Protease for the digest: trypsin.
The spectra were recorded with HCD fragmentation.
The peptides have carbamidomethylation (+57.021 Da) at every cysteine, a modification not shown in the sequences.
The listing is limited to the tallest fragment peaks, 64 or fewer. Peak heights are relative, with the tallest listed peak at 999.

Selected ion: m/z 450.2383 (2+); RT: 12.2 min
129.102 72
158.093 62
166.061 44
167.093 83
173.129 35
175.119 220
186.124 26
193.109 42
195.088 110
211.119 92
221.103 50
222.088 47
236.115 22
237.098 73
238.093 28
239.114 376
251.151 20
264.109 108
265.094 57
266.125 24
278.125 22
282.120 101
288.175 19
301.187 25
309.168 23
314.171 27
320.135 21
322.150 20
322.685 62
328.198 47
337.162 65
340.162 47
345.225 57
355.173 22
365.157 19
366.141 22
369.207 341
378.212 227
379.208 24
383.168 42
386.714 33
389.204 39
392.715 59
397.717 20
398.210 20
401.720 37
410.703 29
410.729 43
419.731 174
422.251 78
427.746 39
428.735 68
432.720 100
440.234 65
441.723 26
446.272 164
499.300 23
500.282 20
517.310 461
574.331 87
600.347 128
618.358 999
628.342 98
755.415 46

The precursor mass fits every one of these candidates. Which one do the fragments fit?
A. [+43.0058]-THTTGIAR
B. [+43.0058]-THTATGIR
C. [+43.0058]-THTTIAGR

It's B: [+43.0058]-THTATGIR.

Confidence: 99%
Fragment annotation:
- 158.093: y1-NH3
- 175.119: y1
- 211.119: HT-CO internal
- 221.103: HT-H2O internal
- 239.114: HT internal
- 264.109: b2-H2O
- 282.120: b2
- 328.198: y3-NH3
- 345.225: y3
- 355.173: a3
- 365.157: b3-H2O
- 369.207: y7-H2O²⁺
- 378.212: y7²⁺
- 383.168: b3
- 441.723: p-NH3²⁺
- 446.272: y4
- 499.300: y5-H2O
- 500.282: y5-NH3
- 517.310: y5
- 600.347: y6-H2O
- 618.358: y6
- 755.415: y7